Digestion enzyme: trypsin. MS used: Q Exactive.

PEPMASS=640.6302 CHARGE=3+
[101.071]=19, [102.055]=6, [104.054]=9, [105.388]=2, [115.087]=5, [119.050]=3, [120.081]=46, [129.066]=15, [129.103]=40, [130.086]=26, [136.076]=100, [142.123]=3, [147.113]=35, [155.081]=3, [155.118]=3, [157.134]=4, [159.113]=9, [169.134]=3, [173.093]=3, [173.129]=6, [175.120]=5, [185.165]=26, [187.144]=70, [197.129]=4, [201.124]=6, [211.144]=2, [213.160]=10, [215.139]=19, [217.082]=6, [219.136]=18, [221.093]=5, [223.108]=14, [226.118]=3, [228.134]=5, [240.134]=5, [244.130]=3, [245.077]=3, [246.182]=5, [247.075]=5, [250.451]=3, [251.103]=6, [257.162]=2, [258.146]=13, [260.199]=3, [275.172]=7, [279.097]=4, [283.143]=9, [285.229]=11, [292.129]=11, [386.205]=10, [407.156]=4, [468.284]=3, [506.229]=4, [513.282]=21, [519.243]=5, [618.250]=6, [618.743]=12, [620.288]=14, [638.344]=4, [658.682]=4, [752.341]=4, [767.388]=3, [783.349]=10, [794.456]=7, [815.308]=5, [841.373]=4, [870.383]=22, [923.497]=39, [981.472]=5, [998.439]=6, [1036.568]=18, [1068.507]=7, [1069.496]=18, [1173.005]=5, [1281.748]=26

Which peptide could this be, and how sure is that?
TIMDYGAVAGASYTDEQK
Assignment confidence: very high, 99%
Next best: none found

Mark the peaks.
ion	m/z
Imm-Q	101.07
Imm-E	102.06
Imm-M	104.05
int(GA)	129.07
y1-H2O	129.10
y1-NH3	130.09
Imm-Y	136.08
y1	147.11
a2	187.14
b2-H2O	197.13
b2	215.14
int(TD)	217.08
int(YG)	221.09
int(SY-CO)	223.11
int(GAV)	228.13
int(DE)	245.08
int(MD)	247.08
int(SY)	251.10
y2-H2O	257.16
y2-NH3	258.15
y2	275.17
int(DY)	279.10
int(YGA)	292.13
y3-H2O	386.21
int(DYGA)	407.16
y4	519.24
y5	620.29
b7	752.34
y6	783.35
y7	870.38
y9	998.44
y10	1069.50

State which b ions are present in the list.
b2 and b7.